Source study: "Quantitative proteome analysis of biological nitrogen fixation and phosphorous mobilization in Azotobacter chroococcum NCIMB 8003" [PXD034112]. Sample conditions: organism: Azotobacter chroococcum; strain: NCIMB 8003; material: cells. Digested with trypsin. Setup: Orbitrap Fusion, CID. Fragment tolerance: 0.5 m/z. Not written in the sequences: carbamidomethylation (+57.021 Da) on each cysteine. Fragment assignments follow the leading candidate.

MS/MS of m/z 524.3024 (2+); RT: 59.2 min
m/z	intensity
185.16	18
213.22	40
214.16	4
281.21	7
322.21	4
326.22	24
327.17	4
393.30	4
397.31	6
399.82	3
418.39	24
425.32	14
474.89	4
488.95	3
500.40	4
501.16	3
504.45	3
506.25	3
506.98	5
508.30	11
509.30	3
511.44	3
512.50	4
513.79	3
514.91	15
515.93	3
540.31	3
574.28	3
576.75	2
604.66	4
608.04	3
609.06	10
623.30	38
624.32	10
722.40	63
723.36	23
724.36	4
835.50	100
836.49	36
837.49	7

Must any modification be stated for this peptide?
None.

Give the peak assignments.
185.16,a2
213.22,b2
322.21,y2
326.22,b3
393.30,y3
418.39,y7²⁺
425.32,b4
474.89,y8²⁺
508.30,y4
509.30,y4 M+1
540.31,b5
623.30,y5
624.32,y5 M+1
722.40,y6
723.36,y6 M+1
835.50,y7
836.49,y7 M+1

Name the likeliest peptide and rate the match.
VLIVDDAFR
Estimated confidence: firm

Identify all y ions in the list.
y2, y3, y4, y5, y6, y7 and y8.